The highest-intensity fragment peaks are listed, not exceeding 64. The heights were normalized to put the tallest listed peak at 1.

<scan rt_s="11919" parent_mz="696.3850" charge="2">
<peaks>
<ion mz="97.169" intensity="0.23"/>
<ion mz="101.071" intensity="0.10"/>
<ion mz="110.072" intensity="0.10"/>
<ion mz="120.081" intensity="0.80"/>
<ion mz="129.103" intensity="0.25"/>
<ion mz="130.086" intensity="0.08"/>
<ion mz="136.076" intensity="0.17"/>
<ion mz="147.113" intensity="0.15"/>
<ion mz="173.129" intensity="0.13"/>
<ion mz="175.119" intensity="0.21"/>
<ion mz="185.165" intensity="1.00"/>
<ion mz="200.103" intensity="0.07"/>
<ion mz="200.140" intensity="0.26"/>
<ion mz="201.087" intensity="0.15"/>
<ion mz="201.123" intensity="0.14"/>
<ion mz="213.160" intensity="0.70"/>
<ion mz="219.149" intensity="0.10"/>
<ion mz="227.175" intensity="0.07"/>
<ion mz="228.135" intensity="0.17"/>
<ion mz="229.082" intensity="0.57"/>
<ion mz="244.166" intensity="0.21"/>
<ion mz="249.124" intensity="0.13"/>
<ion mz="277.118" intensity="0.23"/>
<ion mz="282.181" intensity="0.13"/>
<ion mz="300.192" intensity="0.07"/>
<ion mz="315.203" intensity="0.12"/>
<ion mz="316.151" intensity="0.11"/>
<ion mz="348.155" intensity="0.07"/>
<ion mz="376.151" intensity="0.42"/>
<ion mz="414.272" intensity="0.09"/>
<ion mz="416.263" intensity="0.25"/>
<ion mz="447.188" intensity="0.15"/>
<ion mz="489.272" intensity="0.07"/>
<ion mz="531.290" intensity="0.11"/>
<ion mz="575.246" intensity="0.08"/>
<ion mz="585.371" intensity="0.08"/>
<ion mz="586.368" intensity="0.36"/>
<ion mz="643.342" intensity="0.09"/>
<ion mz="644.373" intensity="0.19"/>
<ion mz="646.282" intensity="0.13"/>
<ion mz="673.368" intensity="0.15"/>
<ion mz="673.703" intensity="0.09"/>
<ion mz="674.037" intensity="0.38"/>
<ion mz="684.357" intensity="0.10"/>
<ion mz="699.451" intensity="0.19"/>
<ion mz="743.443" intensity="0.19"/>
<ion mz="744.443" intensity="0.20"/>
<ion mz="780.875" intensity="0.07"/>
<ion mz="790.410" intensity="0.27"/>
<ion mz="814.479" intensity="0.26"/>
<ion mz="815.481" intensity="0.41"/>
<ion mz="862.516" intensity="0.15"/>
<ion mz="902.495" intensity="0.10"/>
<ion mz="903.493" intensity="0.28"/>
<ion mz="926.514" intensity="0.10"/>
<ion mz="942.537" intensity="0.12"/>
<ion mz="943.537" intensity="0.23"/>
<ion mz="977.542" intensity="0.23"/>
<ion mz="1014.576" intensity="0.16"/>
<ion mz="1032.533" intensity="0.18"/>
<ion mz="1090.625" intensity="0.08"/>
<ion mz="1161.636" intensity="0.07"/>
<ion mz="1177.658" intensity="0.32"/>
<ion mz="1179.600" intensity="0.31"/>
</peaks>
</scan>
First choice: IVFELFNDVAPK, 99%
Modifications: none; Molecular formula: C67H102N14O18; Calculated monoisotopic mass: 1390.7497 Da; Precursor mass error: +4.2 ppm; Share of listed intensity explained: 35%; Bonds covered: 9 of 11; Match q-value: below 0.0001; Protein's organism: Drosophila melanogaster; Neutral mass: 1390.755 Da; Residues the ladder does not order: I1-V2, N7-D8
Identified fragments: a2 (185.165); Imm-F (120.081); b2 (213.160); y10 (1179.600); y8 (903.493); y7 (790.410); y1-H2O (129.103); y2 (244.166); y9 (1032.533); y1 (147.113); y3 (315.203); y6 (643.342); y4 (414.272); y1-NH3 (130.086); b4 (489.272)
Likely co-fragmented peptide: LVSLDYLGIVAAR (2+), giving y1 (175.119); b3 (300.192); y4 (416.263); y6 (586.368); y7 (699.451); y8 (862.516); y9 (977.542); y10 (1090.625); y11 (1177.658)

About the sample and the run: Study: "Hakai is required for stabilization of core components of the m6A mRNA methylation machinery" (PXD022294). Species: Drosophila melanogaster. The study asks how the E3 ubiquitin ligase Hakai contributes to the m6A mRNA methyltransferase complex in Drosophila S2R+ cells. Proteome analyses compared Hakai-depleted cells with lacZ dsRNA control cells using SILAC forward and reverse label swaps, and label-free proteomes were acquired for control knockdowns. The sample: strain: S2R+; material: cells; genotype: control knockdown (lacZ dsRNA). Proteins were cut into peptides with trypsin. Instrument and fragmentation method: Q Exactive Plus, HCD.